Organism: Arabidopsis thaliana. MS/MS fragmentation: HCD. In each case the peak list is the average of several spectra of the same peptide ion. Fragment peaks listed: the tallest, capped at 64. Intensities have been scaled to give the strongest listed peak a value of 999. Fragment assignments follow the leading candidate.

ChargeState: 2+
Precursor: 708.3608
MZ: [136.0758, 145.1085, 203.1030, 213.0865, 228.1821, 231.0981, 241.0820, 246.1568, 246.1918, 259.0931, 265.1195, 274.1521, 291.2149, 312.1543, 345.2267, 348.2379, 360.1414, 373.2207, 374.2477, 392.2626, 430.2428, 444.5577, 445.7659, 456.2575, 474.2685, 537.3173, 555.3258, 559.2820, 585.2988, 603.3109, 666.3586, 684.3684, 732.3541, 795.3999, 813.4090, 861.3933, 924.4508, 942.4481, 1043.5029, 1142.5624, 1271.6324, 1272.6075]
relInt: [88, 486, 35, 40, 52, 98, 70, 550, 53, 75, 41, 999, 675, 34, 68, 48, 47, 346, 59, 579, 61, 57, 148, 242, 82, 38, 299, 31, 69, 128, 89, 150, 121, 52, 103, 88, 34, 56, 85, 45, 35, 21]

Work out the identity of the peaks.
- y1 +K(itraq4), 291.2149
- y2 +T, 392.2626
- y3 +Y, 555.3258
- y4 +E, 684.3684
- y5 +E, 813.4090
- y6 +E, 942.4481
- y7 +T, 1043.5029
- y8 +V, 1142.5624
- b1 +(itraq4)-E, 274.1521
- b2 +V, 373.2207
- b3 +T, 474.2685
- b4 +E, 603.3109
- b5 +E, 732.3541
- b6 +E, 861.3933
- y2-H2O, 374.2477
- y3-H2O, 537.3173
- y4-H2O, 666.3586
- y5-H2O, 795.3999
- y6-H2O, 924.4508
- b3-H2O, 456.2575
- b4-H2O, 585.2988
- a1, 246.1568
- a2, 345.2267
- int(TE-CO), 203.1030
- int(TE-H2O), 213.0865
- int(TE), 231.0981
- int(EE-H2O), 241.0820
- int(EE), 259.0931
- int(YT), 265.1195
- int(TEE), 360.1414
- Y immonium, 136.0758
- intact tag, 145.1085

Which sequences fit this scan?
(itraq4)-EVTEEEYTK(itraq4) - confident, 99%

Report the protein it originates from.
Endoplasmin homolog (HSP90-7, Q9STX5), residues 354 to 362.

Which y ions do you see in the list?
y1, y2, y3, y4, y5, y6, y7 and y8.

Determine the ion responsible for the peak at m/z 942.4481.
m/z: 942.4481 | Ion: y6 | Description: the last 6 residues (EEEYTK), charge 1+